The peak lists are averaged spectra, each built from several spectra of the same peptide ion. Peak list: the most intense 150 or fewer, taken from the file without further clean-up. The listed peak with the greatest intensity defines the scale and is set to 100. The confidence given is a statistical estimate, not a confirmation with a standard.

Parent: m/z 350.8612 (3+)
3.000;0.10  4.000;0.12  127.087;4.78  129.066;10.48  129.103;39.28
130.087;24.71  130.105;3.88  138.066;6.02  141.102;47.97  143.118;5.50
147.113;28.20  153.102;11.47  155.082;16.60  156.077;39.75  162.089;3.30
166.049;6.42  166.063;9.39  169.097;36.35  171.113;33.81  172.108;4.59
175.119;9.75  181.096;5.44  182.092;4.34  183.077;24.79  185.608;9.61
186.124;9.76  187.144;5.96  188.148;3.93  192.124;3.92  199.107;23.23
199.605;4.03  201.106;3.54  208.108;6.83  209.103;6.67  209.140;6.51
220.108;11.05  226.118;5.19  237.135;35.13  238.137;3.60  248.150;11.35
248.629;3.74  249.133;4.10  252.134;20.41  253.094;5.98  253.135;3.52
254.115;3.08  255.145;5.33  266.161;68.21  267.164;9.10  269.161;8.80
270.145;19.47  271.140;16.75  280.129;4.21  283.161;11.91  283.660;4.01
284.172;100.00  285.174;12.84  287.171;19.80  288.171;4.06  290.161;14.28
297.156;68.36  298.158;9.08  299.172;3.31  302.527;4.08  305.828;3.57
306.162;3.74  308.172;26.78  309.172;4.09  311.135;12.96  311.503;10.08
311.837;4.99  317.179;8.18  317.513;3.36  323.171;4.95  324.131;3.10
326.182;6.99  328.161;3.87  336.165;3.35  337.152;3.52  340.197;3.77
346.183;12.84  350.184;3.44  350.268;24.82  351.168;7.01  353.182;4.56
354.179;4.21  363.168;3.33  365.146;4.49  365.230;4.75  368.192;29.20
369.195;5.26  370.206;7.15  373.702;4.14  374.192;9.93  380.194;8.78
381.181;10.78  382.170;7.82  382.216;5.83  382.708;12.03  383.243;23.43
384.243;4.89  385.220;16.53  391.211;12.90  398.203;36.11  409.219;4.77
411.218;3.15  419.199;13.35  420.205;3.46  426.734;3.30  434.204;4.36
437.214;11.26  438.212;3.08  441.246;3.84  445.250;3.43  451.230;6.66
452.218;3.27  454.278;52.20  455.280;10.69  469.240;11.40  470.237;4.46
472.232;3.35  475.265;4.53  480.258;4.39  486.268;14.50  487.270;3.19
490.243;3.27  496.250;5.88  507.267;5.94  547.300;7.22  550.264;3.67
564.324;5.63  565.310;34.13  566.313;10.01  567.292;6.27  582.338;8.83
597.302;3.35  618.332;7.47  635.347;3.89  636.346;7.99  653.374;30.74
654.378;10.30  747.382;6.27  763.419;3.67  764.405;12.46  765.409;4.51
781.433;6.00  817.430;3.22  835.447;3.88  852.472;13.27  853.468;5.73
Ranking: {"TPAQAQAVHK": "very high"}
Modifications: none
Molecular formula: C45H75N15O14
Theoretical neutral mass: 1049.5618 Da
Share of listed intensity explained: 56%
Species: Escherichia coli
Residues whose order the peaks leave open: none
Identified fragments: 284.17 is y_2, 297.16 is int. PAQ, 266.16 is y_2-18, 454.28 is y_4, 129.10 is y_1-18, 398.20 is b_4, 565.31 is y_5-17, 171.11 is a_2, 653.37 is y_6, 368.19 is int. PAQA, 147.11 is y_1, 308.17 is int. AVH, 130.09 is y_1-17, 383.24 is y_3, 199.11 is b_2, 252.13 is b_3-18, 270.15 is b_3, 271.14 is int. AQA, 852.47 is y_8, 285.17 is y_2 M+1, 764.41 is y_7-17, 382.71 is y_7-17(2+), 283.16 is y_5-17(2+), 469.24 is b_5, 381.18 is b_4-17, 455.28 is y_4 M+1, 654.38 is y_6 M+1, 566.31 is y_5-17 M+1, 267.16 is y_2-18 M+1, 298.16 is int. PAQ M+1, 582.34 is y_5, 380.19 is b_4-18, 317.18 is y_9(3+), 636.35 is y_6-17, 370.21 is a_4, 451.23 is b_5-18, 567.29 is int. PAQAQA, 781.43 is y_7, 496.25 is int. PAQAQ, 853.47 is y_8 M+1, 181.10 is b_2-18, 369.20 is int. PAQA M+1, 384.24 is y_3 M+1, 365.23 is y_3-18, 475.27 is y_9(2+), 765.41 is y_7-17 M+1, 470.24 is b_5 M+1, 309.17 is int. AVH M+1, 283.66 is y_5-17(2+) M+1, 192.12 is y_3(2+), 130.11 is y_1-18 M+1, 835.45 is y_8-17, 328.16 is int. QAQ, 441.25 is a_5, 253.14 is b_3-18 M+1, 317.51 is y_9(3+) M+1, 597.30 is b_6, 299.17 is int. QAV, 426.73 is y_8(2+), 452.22 is b_5-17

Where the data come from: Derived from Escherichia coli. How were the ions fragmented? By HCD.